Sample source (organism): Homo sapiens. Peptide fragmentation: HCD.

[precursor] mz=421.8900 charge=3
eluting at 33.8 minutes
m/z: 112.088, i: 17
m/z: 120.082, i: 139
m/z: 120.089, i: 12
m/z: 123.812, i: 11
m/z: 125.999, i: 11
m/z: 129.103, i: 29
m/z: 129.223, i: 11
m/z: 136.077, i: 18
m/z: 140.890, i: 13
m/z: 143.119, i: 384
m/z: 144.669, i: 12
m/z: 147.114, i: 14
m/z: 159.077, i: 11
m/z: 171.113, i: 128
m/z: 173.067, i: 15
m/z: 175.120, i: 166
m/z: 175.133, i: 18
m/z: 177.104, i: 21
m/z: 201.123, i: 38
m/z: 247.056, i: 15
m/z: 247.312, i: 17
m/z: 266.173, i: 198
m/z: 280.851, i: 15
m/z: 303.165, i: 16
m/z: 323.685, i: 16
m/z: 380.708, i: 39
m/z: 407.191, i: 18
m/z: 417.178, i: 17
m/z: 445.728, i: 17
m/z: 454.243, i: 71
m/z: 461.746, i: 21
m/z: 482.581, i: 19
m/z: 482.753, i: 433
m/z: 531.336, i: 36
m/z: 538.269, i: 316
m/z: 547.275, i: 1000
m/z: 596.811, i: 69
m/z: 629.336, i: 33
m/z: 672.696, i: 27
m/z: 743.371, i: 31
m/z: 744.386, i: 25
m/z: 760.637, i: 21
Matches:
1) AVEGFNDSLRR [high]
Elemental formula: C53H86N18O18; Share of listed intensity explained: 88%; Bonds covered: 8 of 10
Assigned peaks:
112.088 Imm-R-NH3
120.082 Imm-F
143.119 a2
171.113 b2
175.120 y1
201.123 internal-SL
266.173 y4(2+)
323.685 y5(2+)
380.708 y6(2+)
445.728 y7-NH3(2+)
454.243 y7(2+)
482.753 y8(2+)
531.336 y4
538.269 y9-H2O(2+)
547.275 y9(2+)
596.811 y10(2+)
629.336 y5-NH3